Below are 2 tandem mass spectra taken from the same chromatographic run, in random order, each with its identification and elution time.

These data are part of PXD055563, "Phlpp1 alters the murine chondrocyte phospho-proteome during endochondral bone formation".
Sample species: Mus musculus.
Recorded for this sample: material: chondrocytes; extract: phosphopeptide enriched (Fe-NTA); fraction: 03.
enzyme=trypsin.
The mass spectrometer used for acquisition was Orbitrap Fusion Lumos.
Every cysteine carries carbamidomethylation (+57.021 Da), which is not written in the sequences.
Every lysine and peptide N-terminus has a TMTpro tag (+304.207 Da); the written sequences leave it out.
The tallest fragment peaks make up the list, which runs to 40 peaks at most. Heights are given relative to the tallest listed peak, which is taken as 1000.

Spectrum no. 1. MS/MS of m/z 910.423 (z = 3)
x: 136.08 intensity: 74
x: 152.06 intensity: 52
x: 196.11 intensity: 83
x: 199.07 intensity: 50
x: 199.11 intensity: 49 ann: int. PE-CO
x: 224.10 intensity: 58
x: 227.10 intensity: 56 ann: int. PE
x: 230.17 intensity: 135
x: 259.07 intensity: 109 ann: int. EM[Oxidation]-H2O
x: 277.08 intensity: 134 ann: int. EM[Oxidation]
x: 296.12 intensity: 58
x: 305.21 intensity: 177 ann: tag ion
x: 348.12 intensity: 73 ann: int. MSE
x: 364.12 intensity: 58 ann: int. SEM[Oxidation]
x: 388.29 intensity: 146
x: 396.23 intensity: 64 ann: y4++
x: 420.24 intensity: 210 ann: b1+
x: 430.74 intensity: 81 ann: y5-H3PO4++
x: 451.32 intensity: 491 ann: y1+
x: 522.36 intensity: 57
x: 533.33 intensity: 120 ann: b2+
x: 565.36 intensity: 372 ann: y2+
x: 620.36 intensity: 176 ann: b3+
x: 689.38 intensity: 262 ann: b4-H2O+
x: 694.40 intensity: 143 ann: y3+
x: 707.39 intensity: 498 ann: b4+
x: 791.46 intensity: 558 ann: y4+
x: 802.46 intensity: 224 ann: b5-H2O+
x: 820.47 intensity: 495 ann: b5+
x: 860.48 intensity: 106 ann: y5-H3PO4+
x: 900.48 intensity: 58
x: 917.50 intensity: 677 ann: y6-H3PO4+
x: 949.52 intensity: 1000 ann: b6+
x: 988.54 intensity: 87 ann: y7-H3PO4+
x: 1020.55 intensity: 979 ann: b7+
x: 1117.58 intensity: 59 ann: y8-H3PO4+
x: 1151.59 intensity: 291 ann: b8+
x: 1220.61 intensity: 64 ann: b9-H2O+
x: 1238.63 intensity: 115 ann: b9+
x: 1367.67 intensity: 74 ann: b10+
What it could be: {"DLSSLEAMSEM[Oxidation]EAGS[Phospho]PENK": 0.99}
Retention time: 94.8 min

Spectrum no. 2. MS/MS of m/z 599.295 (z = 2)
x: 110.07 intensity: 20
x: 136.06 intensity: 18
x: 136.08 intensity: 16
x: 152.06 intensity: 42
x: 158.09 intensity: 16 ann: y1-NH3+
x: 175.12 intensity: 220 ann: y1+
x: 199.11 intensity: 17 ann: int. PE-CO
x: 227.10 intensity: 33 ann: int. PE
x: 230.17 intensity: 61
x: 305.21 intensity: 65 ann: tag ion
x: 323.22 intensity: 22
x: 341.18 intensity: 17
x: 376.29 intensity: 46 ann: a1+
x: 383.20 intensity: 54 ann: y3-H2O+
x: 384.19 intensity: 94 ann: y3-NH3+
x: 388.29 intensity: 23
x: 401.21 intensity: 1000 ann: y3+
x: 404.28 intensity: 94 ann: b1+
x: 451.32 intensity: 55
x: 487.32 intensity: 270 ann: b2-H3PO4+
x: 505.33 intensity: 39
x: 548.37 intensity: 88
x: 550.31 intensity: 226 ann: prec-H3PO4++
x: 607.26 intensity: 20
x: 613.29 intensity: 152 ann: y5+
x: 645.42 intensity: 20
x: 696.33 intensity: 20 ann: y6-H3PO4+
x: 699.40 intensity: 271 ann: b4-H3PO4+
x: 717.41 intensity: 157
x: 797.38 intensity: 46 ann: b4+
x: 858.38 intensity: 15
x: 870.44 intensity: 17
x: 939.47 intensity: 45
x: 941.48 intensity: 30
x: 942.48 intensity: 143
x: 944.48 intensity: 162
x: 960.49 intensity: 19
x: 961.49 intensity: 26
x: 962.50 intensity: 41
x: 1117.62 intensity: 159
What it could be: {"VT[Phospho]PDPER": 0.99}
Retention time: 44.1 min